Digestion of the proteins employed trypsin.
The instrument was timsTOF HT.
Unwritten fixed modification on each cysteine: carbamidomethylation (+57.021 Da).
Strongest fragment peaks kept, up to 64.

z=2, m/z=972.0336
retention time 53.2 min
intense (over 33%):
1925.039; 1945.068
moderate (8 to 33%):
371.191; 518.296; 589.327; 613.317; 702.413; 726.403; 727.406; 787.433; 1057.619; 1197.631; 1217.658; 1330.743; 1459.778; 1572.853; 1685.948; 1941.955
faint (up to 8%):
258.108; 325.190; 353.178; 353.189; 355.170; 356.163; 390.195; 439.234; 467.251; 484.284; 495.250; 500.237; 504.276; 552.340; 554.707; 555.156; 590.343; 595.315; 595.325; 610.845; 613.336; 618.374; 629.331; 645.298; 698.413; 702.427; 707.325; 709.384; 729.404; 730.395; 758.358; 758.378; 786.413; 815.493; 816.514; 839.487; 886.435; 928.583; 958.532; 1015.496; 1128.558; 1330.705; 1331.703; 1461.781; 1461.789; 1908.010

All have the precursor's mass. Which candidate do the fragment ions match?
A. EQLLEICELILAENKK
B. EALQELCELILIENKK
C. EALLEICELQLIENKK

Result: A, EQLLEICELILAENKK.

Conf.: 0.99
Peak annotations:
| m/z | ion |
|---|---|
| 1217.66 | y10 |
| 613.32 | b5 |
| 589.33 | y5 |
| 702.41 | y6 |
| 1685.95 | y14 |
| 1330.74 | y11 |
| 371.19 | b3 |
| 1572.85 | y13 |
| 518.30 | y4 |
| 1057.62 | y9 |
| 1459.78 | y12 |
| 726.40 | b6 |
| 1128.56 | b9 |
| 928.58 | y8 |
| 595.32 | b5-H2O |
| 484.28 | b4 |
| 258.11 | b2 |
| 730.40 | y12²⁺ |
| 353.18 | b3-H2O |
| 886.44 | b7 |
| 709.38 | b6-NH3 |
| 467.25 | b4-NH3 |
| 815.49 | y7 |